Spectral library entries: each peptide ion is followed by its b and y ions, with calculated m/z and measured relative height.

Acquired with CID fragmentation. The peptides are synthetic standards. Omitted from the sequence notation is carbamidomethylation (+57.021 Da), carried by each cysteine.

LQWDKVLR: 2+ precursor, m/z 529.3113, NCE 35
175.119 / 3 (y1)
242.150 / 28 (b2)
258.187 / 2 (y4++)
288.203 / 6 (y2)
315.700 / 4 (y5++)
387.271 / 11 (y3)
408.740 / 32 (y6++)
428.229 / 10 (b3)
442.255 / 6 (b7++)
472.769 / 33 (y7++)
515.366 / 32 (y4)
543.256 / 4 (b4)
630.393 / 22 (y5)
671.351 / 2 (b5)
770.420 / 4 (b6)
816.473 / 100 (y6)
883.504 / 4 (b7)
944.531 / 2 (y7)

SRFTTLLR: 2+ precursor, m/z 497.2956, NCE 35
175.119 / 42 (y1)
244.140 / 14 (b2)
288.203 / 7 (y2)
391.209 / 2 (b3)
401.287 / 10 (y3)
453.780 / 7 (y7++)
502.335 / 11 (y4)
593.304 / 7 (b5)
603.382 / 37 (y5)
706.388 / 62 (b6)
750.451 / 100 (y6)
819.472 / 89 (b7)

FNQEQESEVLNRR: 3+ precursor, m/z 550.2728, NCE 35
262.119 / 12 (b2)
329.211 / 2 (y5++)
390.177 / 4 (b3)
437.249 / 7 (y7++)
501.770 / 12 (y8++)
519.220 / 5 (b4)
565.799 / 16 (y9++)
630.321 / 28 (y10++)
694.350 / 100 (y11++)
751.371 / 27 (y12++)

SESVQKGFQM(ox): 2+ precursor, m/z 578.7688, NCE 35
166.053 / 8 (y1)
217.082 / 31 (b2)
294.112 / 25 (y2)
304.114 / 12 (b3)
313.652 / 6 (y5++)
377.681 / 6 (y6++)
403.182 / 15 (b4)
427.215 / 6 (y7++)
441.180 / 15 (y3)
470.731 / 44 (y8++)
496.246 / 21 (b9++)
498.202 / 42 (y4)
531.241 / 27 (b5)
535.253 / 2 (y9++)
626.297 / 62 (y5)
659.336 / 25 (b6)
716.357 / 6 (b7)
754.355 / 100 (y6)
853.424 / 19 (y7)
863.426 / 50 (b8)
940.456 / 62 (y8)
991.484 / 48 (b9)

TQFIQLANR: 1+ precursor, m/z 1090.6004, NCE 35
360.199 / 16 (y3)
377.182 / 46 (b3)
473.283 / 32 (y4)
490.266 / 34 (b4)
601.342 / 70 (y5)
618.325 / 40 (b5)
714.426 / 100 (y6)
731.409 / 41 (b6)
802.446 / 59 (b7)
861.494 / 70 (y7)
989.553 / 44 (y8)

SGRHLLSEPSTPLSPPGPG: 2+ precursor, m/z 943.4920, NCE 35
327.166 / 8 (y4)
424.219 / 100 (y5)
438.221 / 2 (b4)
511.251 / 11 (y6)
551.305 / 4 (b5)
583.302 / 1 (b11++)
664.389 / 18 (b6)
721.388 / 39 (y8)
731.886 / 5 (b14++)
751.421 / 8 (b7)
780.412 / 8 (b15++)
793.415 / 1 (y16++)
822.436 / 5 (y9)
828.939 / 9 (b16++)
857.450 / 35 (b17++)
871.465 / 3 (y17++)
880.464 / 88 (b8)
899.976 / 4 (y18++)
905.976 / 14 (b18++)
909.468 / 2 (y10)
977.516 / 3 (b9)
1006.520 / 61 (y11)
1064.548 / 5 (b10)
1135.563 / 6 (y12)
1165.596 / 38 (b11)
1222.595 / 11 (y13)
1335.679 / 4 (y14)
1375.733 / 23 (b13)
1462.765 / 67 (b14)
1559.818 / 2 (b15)
1585.822 / 1 (y16)

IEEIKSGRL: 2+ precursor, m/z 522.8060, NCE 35
216.632 / 2 (y4++)
243.134 / 32 (b2)
280.679 / 2 (y5++)
337.221 / 8 (y6++)
345.224 / 12 (y3)
372.177 / 41 (b3)
379.208 / 2 (b7++)
401.743 / 25 (y7++)
432.257 / 55 (y4)
457.259 / 56 (b8++)
466.264 / 100 (y8++)
485.261 / 12 (b4)
560.352 / 60 (y5)
613.356 / 2 (b5)
673.436 / 42 (y6)
700.388 / 4 (b6)
802.478 / 37 (y7)
931.521 / 4 (y8)

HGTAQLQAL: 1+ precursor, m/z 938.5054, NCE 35
296.135 / 2 (b3)
331.198 / 2 (y3)
367.172 / 6 (b4)
444.282 / 2 (y4)
495.231 / 26 (b5)
572.340 / 3 (y5)
608.315 / 49 (b6)
736.374 / 76 (b7)
744.425 / 4 (y7)
801.446 / 8 (y8)
807.411 / 100 (b8)

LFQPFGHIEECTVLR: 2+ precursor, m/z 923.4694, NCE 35
288.203 / 1 (y2)
387.271 / 2 (y3)
389.218 / 3 (b3)
414.214 / 1 (b7++)
453.721 / 2 (y7++)
486.271 / 1 (b4)
488.319 / 2 (y4)
578.793 / 5 (y9++)
607.303 / 5 (y10++)
633.340 / 1 (b5)
648.350 / 9 (y5)
679.814 / 2 (b11++)
680.838 / 7 (y11++)
690.361 / 3 (b6)
729.364 / 100 (y12++)
730.337 / 6 (b12++)
777.392 / 12 (y6)
779.872 / 4 (b13++)
793.393 / 5 (y13++)
827.420 / 12 (b7)
836.414 / 2 (b14++)
866.927 / 8 (y14++)
906.435 / 35 (y7)
940.504 / 6 (b8)
1019.519 / 20 (y8)
1069.547 / 4 (b9)
1156.578 / 15 (y9)
1198.589 / 5 (b10)
1213.599 / 19 (y10)
1358.620 / 2 (b11)
1360.668 / 6 (y11)
1457.721 / 52 (y12)
1459.667 / 2 (b12)
1558.736 / 2 (b13)
1585.779 / 2 (y13)
1671.820 / 3 (b14)

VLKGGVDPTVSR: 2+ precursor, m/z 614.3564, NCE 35
213.160 / 1 (b2)
262.151 / 1 (y2)
341.255 / 2 (b3)
398.276 / 4 (b4)
455.298 / 3 (b5)
508.280 / 100 (y10++)
554.366 / 7 (b6)
559.320 / 70 (y5)
564.822 / 14 (y11++)
669.393 / 34 (b7)
674.347 / 13 (y6)
773.415 / 4 (y7)
830.437 / 12 (y8)
887.458 / 60 (y9)
966.562 / 2 (b10)
1015.553 / 8 (y10)

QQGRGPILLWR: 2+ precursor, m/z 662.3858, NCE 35
257.124 / 2 (b2)
361.198 / 23 (y2)
425.748 / 4 (b8++)
470.247 / 10 (b4)
474.282 / 31 (y3)
482.290 / 4 (b9++)
505.817 / 2 (y8++)
527.268 / 8 (b5)
534.327 / 15 (y9++)
575.330 / 12 (b10++)
587.366 / 33 (y4)
598.357 / 15 (y10++)
624.321 / 25 (b6)
700.450 / 2 (y5)
737.405 / 15 (b7)
797.503 / 29 (y6)
850.489 / 31 (b8)
854.525 / 100 (y7)
963.573 / 50 (b9)
1149.653 / 56 (b10)